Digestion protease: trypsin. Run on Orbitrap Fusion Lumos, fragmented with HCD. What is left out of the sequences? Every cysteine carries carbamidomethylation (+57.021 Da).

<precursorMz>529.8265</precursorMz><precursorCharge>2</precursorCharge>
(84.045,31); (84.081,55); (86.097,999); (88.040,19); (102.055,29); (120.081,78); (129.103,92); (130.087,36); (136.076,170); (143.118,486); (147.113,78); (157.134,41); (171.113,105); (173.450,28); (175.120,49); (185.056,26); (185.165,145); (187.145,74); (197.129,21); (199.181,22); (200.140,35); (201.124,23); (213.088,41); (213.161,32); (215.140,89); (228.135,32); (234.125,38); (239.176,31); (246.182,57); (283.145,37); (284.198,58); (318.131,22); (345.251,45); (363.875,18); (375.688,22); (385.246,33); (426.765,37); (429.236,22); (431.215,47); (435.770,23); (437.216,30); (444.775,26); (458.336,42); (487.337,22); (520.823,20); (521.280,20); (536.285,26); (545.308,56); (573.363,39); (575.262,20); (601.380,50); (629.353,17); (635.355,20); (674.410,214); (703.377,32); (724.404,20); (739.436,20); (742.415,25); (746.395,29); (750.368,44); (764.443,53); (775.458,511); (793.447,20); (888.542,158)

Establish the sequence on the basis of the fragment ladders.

The precursor, m/z 529.8265 with charge state 2+, has neutral mass 1057.638 Da.

Reading from the C-terminal end, the y series starts at water plus a proton (19.018):
y1 147.113: +128.095 = K
y2 246.182: +99.069 = V
y3 345.251: +99.069 = V
y4 458.336: +113.085 = L/I
y5 573.363: +115.027 = D
y6 674.410: +101.047 = T
y7 775.458: +101.048 = T
y8 888.542: +113.084 = L/I
MH+ minus the last y ion: 170.10 = a mass that would fit A + V, or G + L/I

b ions, from the N-terminus, starting at a proton (1.007):
b2 171.113: +170.106 = a mass that would fit A + V, or G + L/I
b3 284.198: +113.085 = L/I
b4 385.246: +101.048 = T

Reading, N- to C-terminus: <gap 170.106>LTTDLVVK (unresolved stretches are given as masses). Each L may be isoleucine.

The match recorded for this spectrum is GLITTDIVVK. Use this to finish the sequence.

The gap of 170.106 is GL, calculated 170.106.
Whole peptide: calculated 1057.638 Da, measured 1057.638.

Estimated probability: 0.99
Assignments: K-NH3 immonium 84.081 | L/I immonium 86.097 | D immonium 88.040 | y1-H2O 129.103 | y1-NH3 130.087 | a2 143.118 | y1 147.113 | b2 171.113 | IV-CO internal 185.165 | IT-CO internal 187.145 | IT-H2O internal 197.129 | IV internal 213.161 | IT internal 215.140 | y2 246.182 | b3 284.198 | TTD internal 318.131 | y3 345.251 | b4 385.246 | TDIV internal 429.236 | ITTD internal 431.215 | y8-H2O++ 435.770 | y8++ 444.775 | y4 458.336 | p-H2O++ 520.823 | y5 573.363 | y6 674.410 | y7 775.458 | y8 888.542